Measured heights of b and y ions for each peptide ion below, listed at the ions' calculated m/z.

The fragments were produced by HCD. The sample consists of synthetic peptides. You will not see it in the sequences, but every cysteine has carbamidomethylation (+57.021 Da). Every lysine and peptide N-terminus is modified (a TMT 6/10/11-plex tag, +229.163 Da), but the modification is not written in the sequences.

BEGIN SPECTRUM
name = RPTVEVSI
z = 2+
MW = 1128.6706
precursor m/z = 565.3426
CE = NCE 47
idx	m/z	Height	label
1	132.102	30	y1
2	219.134	34	y2
3	342.224	12	b4++
4	386.271	31	b1
5	406.745	100	b5++
6	456.279	6	b6++
7	483.324	1	b2
8	499.795	3	b7++
9	584.372	6	b3
10	683.440	9	b4
11	812.483	35	b5
12	911.551	1	b6
END SPECTRUM

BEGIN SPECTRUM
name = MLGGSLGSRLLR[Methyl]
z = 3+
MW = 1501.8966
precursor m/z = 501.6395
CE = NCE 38
idx	m/z	Height	label
1	189.135	100	y1
2	302.219	12	y2
3	358.232	4	y6++
4	361.211	26	b1
5	414.774	5	y7++
6	415.303	22	y3
7	458.290	5	y8++
8	474.295	14	b2
9	486.801	3	y9++
10	515.312	24	y10++
11	531.316	18	b3
12	544.808	27	b9++
13	571.854	43	y11++
14	588.338	35	b4
15	601.350	12	b10++
16	657.892	16	b11++
17	675.370	97	b5
18	788.454	4	b6
19	845.475	10	b7
END SPECTRUM

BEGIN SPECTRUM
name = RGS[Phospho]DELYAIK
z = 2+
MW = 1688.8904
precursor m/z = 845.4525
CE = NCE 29
idx	m/z	Height	label
1	376.276	100	y1
2	386.271	29	b1
3	443.293	8	b2
4	489.360	29	y2
5	560.397	36	y3
6	601.276	4	b8++
7	723.460	29	y4
8	725.318	28	b4
9	854.361	10	b5
10	965.587	56	y6
11	967.445	6	b6
12	1080.614	19	y7
13	1130.508	6	b7
14	1201.545	7	b8
15	1304.634	3	y9
16	1314.629	9	b9
END SPECTRUM

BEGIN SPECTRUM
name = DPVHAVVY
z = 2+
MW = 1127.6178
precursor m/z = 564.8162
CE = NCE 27
idx	m/z	Height	label
1	182.081	1	y1
2	281.150	4	y2
3	339.692	35	b4++
4	345.197	4	b1
5	375.211	100	b5++
6	424.745	84	b6++
7	474.279	36	b7++
8	541.318	9	b3
9	588.314	1	y5
10	678.377	7	b4
11	749.414	6	b5
12	848.483	5	b6
END SPECTRUM

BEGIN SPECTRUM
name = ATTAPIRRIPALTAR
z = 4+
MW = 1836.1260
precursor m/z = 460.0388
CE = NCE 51
idx	m/z	Height	label
1	175.119	100	y1
2	246.156	17	y2
3	301.207	70	b1
4	314.692	2	y6++
5	347.204	32	y3
6	366.231	4	b8+++
7	402.255	70	b2
8	449.285	3	y8++
9	459.956	3	b11+++
10	460.288	26	y4
11	470.793	11	b7++
12	503.303	53	b3
13	527.336	3	y9++
14	531.325	21	y5
15	574.340	31	b4
16	583.878	3	y10++
17	628.378	38	y6
18	632.404	2	y11++
19	741.462	11	y7
20	784.477	2	b6
21	897.563	2	y8
END SPECTRUM

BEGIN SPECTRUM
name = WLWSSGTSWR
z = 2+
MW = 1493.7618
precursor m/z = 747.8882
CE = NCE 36
idx	m/z	Height	label
1	175.119	67	y1
2	361.198	13	y2
3	416.250	100	b1
4	448.230	6	y3
5	529.334	61	b2
6	549.278	5	y4
7	606.299	7	y5
8	693.331	14	y6
9	715.413	28	b3
10	780.363	40	y7
11	802.445	20	b4
12	889.477	9	b5
13	946.498	15	b6
14	966.443	68	y8
15	1047.546	17	b7
16	1079.527	70	y9
17	1134.578	20	b8
END SPECTRUM